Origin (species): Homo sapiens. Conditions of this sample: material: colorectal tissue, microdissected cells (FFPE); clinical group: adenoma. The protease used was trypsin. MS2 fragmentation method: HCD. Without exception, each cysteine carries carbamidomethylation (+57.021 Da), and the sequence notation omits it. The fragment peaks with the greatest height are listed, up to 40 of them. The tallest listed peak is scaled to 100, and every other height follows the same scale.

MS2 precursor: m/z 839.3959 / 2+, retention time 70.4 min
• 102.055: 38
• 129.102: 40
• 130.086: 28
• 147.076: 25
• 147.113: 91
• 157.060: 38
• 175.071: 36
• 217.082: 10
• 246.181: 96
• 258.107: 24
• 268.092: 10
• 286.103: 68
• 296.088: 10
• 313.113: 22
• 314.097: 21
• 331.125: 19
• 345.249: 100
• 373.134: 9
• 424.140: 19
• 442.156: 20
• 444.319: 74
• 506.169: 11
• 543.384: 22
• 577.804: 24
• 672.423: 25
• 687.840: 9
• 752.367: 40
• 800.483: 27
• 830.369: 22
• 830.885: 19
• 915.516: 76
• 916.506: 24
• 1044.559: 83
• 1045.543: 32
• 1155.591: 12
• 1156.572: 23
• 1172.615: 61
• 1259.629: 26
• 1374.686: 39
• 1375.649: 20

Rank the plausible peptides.
SSEN[Deamidated]SQEDQEVVVVK - confident, 99%

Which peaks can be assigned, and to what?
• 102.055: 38 imm(E)
• 129.102: 40 y1-H2O
• 130.086: 28 y1-NH3
• 147.076: 25 a2
• 147.113: 91 y1
• 157.060: 38 b2-H2O
• 175.071: 36 b2
• 217.082: 10 SE internal
• 246.181: 96 y2
• 258.107: 24 QE internal
• 268.092: 10 unassigned
• 286.103: 68 b3-H2O
• 296.088: 10 unassigned
• 313.113: 22 N[Deamidated]SQ-H2O internal
• 314.097: 21 unassigned
• 331.125: 19 N[Deamidated]SQ internal
• 345.249: 100 y3
• 373.134: 9 QED internal
• 424.140: 19 unassigned
• 442.156: 20 unassigned
• 444.319: 74 y4
• 506.169: 11 b5
• 543.384: 22 y5
• 577.804: 24 y10-H2O 2+
• 672.423: 25 y6
• 687.840: 9 y12 2+
• 752.367: 40 y13 2+
• 800.483: 27 y7
• 830.369: 22 unassigned
• 830.885: 19 prec-NH3 2+
• 915.516: 76 y8
• 916.506: 24 unassigned
• 1044.559: 83 y9
• 1045.543: 32 unassigned
• 1155.591: 12 y10-NH3
• 1156.572: 23 unassigned
• 1172.615: 61 y10
• 1259.629: 26 y11
• 1374.686: 39 y12
• 1375.649: 20 unassigned